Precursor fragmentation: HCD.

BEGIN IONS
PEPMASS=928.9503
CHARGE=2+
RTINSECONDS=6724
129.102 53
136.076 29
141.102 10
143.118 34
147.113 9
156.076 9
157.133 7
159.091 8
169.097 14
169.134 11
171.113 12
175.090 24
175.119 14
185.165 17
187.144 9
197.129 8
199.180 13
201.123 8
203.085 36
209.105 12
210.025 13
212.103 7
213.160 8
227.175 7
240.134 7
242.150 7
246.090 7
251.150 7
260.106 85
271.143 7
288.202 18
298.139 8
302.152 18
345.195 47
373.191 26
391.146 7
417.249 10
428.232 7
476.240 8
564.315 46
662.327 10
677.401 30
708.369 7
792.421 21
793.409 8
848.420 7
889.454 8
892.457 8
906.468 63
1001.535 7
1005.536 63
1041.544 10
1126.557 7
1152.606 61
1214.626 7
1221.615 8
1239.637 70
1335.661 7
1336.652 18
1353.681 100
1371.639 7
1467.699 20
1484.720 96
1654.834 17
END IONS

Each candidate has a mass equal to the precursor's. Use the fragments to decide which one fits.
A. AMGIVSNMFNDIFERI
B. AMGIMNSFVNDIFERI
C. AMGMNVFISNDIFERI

B
Ion types: b and y; matched: 11 for A, 15 for B and 10 for C.

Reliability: 99%
Assigned peaks: 143.118 -> GI-CO internal, 171.113 -> GI internal, 175.090 -> a2, 203.085 -> b2, 246.090 -> MN internal, 260.106 -> b3, 288.202 -> y2, 302.152 -> MGI internal, 345.195 -> a4, 373.191 -> b4, 417.249 -> y3, 564.315 -> y4, 677.401 -> y5, 792.421 -> y6, 906.468 -> y7, 1005.536 -> y8, 1152.606 -> y9, 1221.615 -> y10-H2O, 1239.637 -> y10, 1335.661 -> y11-H2O, 1336.652 -> y11-NH3, 1353.681 -> y11, 1467.699 -> y12-NH3, 1484.720 -> y12, 1654.834 -> y14